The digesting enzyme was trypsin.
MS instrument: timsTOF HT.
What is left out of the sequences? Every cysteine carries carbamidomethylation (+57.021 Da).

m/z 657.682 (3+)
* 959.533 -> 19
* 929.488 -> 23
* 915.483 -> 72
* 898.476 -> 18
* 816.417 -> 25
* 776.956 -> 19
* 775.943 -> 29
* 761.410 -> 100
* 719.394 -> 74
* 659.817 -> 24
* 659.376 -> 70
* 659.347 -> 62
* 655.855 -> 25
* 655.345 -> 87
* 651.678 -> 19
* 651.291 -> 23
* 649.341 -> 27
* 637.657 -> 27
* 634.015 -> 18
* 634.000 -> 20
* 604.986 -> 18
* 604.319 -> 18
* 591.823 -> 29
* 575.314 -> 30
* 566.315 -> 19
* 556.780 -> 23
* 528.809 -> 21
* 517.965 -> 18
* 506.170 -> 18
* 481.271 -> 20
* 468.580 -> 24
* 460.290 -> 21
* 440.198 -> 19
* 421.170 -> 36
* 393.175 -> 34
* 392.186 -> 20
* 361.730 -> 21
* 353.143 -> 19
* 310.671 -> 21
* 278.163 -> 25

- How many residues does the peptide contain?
  Length: 19 residues.

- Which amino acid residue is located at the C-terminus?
  Arginine (R).

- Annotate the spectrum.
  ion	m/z
y4+	460.290
y5+	575.314
y7+	761.410
y8+	898.476
y13++	655.345
y14++	719.394
y15++	775.943
y18+++	634.000
b4+	421.170
b8+	816.417
b9+	915.483
b13++	649.341
a4+	393.175
prec-H2O+++	651.678

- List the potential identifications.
  AADYIKPGVTGHSVDTIAR (prob. 99%)